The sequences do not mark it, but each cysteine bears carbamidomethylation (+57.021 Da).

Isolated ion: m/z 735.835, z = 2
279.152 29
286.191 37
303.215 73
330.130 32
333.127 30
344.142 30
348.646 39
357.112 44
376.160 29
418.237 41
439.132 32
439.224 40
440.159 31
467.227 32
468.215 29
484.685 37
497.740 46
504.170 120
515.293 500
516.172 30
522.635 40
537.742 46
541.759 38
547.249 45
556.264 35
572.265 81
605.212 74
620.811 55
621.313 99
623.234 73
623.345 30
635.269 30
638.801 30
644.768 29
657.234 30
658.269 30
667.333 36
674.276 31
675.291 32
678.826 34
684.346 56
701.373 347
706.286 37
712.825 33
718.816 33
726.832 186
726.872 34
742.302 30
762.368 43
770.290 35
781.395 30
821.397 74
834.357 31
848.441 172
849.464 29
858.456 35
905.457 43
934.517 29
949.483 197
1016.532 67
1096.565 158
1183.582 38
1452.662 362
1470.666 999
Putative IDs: {"DDGSFTFWPDRK": 0.99}
Mods: none; Chemical formula: C67H91N17O21; Calculated monoisotopic mass: 1469.6575 Da; Share of listed intensity explained: 60%; Cleavages seen: 9 of 11; Protein match: Uncharacterized protein (LOC116042790, A0A8C9WZR1); Location: 1054-1065; Precursor neutral mass: 1469.655 Da
Assignments:
y2-NH3	286.191
y2	303.215
y3	418.237
b5-H2O	504.170
y4	515.293
b6-H2O	605.212
y10 2+	620.811
b6	623.234
y5-NH3	684.346
y5	701.373
p-H2O 2+	726.832
a7	742.302
b7	770.290
y6	848.441
y7	949.483
y8	1096.565
y9	1183.582
p	1470.666

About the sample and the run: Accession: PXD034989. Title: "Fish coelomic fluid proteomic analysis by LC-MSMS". The enzyme used for digestion was trypsin. For these measurements the instrument was timsTOF Pro.